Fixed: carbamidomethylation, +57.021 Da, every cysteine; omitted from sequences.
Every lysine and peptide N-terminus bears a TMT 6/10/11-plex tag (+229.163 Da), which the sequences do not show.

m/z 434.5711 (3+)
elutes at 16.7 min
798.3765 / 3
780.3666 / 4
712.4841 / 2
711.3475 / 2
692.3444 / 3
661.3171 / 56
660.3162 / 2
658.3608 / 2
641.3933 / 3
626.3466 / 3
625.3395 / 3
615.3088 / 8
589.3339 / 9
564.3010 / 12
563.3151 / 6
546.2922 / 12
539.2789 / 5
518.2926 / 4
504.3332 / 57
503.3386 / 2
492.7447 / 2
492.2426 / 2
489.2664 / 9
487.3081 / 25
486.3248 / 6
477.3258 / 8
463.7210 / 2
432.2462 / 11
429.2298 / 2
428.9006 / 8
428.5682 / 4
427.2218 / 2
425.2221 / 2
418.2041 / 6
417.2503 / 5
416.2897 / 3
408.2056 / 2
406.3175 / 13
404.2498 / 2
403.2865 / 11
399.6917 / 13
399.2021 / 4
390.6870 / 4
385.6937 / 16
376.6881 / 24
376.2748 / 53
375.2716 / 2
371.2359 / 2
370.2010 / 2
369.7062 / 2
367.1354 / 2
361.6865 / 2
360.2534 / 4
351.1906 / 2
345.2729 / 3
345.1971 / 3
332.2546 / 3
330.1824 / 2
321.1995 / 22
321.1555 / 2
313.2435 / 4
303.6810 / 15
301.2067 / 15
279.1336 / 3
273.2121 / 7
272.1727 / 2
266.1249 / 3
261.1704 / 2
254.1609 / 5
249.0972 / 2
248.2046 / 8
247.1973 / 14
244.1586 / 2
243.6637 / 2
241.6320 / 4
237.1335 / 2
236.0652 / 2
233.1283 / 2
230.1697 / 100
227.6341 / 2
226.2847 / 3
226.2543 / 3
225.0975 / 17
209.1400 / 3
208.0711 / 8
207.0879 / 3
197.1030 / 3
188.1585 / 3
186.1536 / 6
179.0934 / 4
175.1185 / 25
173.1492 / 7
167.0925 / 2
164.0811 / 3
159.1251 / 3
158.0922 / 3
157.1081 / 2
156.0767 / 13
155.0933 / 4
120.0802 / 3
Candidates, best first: {"AMGGDHQK": "almost certain"}
Mods: only the fixed ones
Monoisotopic mass: 1300.6964 Da
Error: -3.7 ppm
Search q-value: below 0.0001
Protein: A-kinase anchor protein 12 (AKAP12, Q02952)
Position in protein: 706-713
Species: Homo sapiens
Precursor neutral mass: 1300.691 Da
Stretches of unproven order: none
Fragment matches: 376.2748 (y(1)), 504.3332 (y(2)), 641.3933 (y(3)), 321.1995 (y(3)^2+), 301.2067 (b(1)), 432.2462 (b(2)), 489.2664 (b(3)), 546.2922 (b(4)), 661.3171 (b(5)), 798.3765 (b(6)), 399.6917 (b(6)^2+), 463.7210 (b(7)^2+), 486.3248 (y(2)-18), 487.3081 (y(2)-17), 244.1586 (y(2)-17^2+), 369.7062 (y(4)-18^2+), 370.2010 (y(4)-17^2+), 427.2218 (y(6)-17^2+), 492.7447 (y(7)-17^2+), 780.3666 (b(6)-18), 390.6870 (b(6)-18^2+), 273.2121 (a(1)), 404.2498 (a(2)), 518.2926 (a(4)), 428.5682 (prec-18^3+), 428.9006 (prec-17^3+), 266.1249 (internal-HQ), 367.1354 (internal-GGDH), 230.1697 (intact tag)

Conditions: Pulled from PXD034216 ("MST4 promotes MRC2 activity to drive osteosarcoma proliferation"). Derived from Homo sapiens. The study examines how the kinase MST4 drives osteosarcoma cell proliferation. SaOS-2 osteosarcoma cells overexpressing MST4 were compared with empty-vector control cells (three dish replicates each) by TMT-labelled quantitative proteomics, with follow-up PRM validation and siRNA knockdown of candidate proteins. Protease used: trypsin. MS2 spectra: HCD, acquired on Orbitrap Fusion.